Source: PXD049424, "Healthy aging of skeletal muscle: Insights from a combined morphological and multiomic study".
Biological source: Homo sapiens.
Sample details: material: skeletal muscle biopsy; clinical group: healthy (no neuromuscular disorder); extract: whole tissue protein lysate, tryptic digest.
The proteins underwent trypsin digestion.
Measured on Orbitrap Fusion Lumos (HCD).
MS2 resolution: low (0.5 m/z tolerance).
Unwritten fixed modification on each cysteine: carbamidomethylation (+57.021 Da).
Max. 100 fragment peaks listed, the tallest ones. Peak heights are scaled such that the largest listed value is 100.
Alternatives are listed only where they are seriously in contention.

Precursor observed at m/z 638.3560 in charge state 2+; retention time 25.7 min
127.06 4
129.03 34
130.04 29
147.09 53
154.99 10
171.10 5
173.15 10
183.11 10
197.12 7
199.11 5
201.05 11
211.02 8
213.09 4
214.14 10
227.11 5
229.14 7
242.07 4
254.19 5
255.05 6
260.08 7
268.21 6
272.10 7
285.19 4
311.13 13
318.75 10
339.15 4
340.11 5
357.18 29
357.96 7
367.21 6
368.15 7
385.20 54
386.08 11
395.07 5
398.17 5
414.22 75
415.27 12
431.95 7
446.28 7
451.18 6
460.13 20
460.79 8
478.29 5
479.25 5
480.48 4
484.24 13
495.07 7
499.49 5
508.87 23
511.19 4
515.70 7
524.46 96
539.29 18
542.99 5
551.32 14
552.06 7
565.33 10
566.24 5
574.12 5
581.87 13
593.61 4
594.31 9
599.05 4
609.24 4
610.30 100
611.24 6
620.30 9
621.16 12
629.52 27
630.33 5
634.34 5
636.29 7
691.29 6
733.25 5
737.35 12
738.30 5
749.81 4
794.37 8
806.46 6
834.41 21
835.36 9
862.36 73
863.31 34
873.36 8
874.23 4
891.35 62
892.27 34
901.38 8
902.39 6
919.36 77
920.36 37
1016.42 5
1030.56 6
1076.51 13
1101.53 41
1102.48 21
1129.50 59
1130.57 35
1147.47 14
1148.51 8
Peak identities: 129.03 -> y1-H2O, 147.09 -> y1, 201.05 -> a2, 211.02 -> b2-H2O, 229.14 -> b2, 242.07 -> y2-H2O, 260.08 -> y2, 318.75 -> b6 2+, 339.15 -> y3-H2O, 340.11 -> y3-NH3, 357.18 -> y3 or a3, 368.15 -> b3-NH3, 385.20 -> b3, 386.08 -> b3 M+1, 414.22 -> y4, 415.27 -> y4 M+1, 446.28 -> y9 2+, 460.13 -> b9 2+, 508.87 -> b10 2+, 511.19 -> a5, 524.46 -> y10 2+, 539.29 -> b5, 565.33 -> b11 2+, 581.87 -> y11 2+, 629.52 -> precursor-H2O 2+, 636.29 -> b6, 733.25 -> b7, 737.35 -> y7, 738.30 -> y7 M+1, 794.37 -> y8, 834.41 -> a8, 862.36 -> b8, 863.31 -> b8 M+1, 873.36 -> y9-H2O, 874.23 -> y9-H2O M+1, 891.35 -> y9, 892.27 -> y9 M+1, 901.38 -> b9-H2O, 919.36 -> b9, 920.36 -> b9 M+1, 1016.42 -> b10, 1030.56 -> y10-NH3, 1129.50 -> b11, 1130.57 -> b11 M+1
Best candidate: LDRPGPPEGPLK (confident)
Elemental formula: C57H94N16O17
Monoisotopic mass: 1274.6983 Da
Mass error: -0.7 ppm
Intensity explained: 65%
Bond coverage: 11 of 11
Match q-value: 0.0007
Source protein: Titin (TTN, Q8WZ42)
Residues: 25726-25737
Taxon: Homo sapiens
Neutral mass: 1274.697 Da
Termini: one end was not made by the enzyme